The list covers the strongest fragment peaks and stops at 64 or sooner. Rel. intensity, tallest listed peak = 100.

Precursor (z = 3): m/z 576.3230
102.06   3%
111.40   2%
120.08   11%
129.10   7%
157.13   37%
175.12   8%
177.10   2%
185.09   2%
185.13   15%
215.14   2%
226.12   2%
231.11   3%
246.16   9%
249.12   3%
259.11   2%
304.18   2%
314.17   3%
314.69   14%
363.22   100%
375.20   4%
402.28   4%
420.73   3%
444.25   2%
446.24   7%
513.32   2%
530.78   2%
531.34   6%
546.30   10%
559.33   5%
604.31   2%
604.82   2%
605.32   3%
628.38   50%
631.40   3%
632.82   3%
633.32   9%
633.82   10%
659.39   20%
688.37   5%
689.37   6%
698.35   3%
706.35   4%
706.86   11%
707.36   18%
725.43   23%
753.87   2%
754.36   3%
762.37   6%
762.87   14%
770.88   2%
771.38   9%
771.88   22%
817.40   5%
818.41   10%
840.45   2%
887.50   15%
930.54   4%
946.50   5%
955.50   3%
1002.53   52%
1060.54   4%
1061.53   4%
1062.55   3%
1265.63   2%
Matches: {"FRLELLDDPPEKVR": "99%"}
Chemical formula: C78H127N21O23; Precursor error: +3.4 ppm; Share of listed intensity explained: 53%; Cleavages seen: 8 of 13; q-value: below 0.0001
Peak assignments:
y1: 175.12
y3: 402.28
y5: 628.38
y5++: 314.69
y6: 725.43
y6++: 363.22
y7: 840.45
y7++: 420.73
b2: 304.18
b4: 546.30
b5: 659.39
b7: 887.50
b7++: 444.25
b8: 1002.53
y4-H2O: 513.32
a5: 631.40
Imm-E: 102.06
Imm-F: 120.08
Likely also present: AIEFGFNKEELAEAR (3+, m/z 575.29): b2 185.13, y2 246.16, b3 314.17, y3 375.20, y4 446.24, y6 688.37

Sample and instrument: Sample origin: Akkermansia muciniphila ATCC BAA-835. The sample was digested using trypsin. The spectra come from Orbitrap Exploris 480, and fragmentation was by HCD.